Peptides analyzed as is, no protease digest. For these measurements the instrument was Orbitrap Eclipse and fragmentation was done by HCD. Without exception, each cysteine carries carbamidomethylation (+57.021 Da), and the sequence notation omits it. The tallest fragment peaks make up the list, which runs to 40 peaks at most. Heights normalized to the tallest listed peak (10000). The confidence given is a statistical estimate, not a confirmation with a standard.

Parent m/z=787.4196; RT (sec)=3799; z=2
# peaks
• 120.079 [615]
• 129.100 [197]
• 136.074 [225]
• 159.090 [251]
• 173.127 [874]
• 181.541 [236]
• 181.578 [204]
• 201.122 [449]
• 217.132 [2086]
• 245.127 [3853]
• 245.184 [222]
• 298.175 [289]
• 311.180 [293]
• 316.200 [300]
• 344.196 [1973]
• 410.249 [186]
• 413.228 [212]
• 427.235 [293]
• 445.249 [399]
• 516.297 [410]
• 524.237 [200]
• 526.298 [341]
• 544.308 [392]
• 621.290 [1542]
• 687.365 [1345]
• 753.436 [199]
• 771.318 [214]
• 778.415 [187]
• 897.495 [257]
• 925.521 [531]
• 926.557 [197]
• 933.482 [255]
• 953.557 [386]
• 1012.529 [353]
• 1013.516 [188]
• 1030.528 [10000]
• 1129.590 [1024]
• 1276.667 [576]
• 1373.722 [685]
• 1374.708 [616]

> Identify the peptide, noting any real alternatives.
SLPFVPGRVPPSSFS (99%)

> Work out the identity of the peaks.
120.08,Imm-F
173.13,a2
201.12,b2
217.13,internal-PF-CO
245.13,internal-PF
298.18,b3
311.18,internal-PGR
344.20,internal-PFV
410.25,internal-VPGR
427.24,b4-H2O
445.25,b4
524.24,y5
526.30,b5-H2O
544.31,b5
621.29,y6
687.37,y13++
778.42,prec-H2O++
933.48,y9
953.56,b9
1012.53,y10-H2O
1013.52,y10-NH3
1030.53,y10
1129.59,y11
1276.67,y12
1373.72,y13

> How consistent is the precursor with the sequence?
The calculated value is m/z 787.4223, and the resulting error is -3.4 ppm.

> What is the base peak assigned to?
m/z 1030.528 = y10; the last 10 residues (PGRVPPSSFS), charge 1+.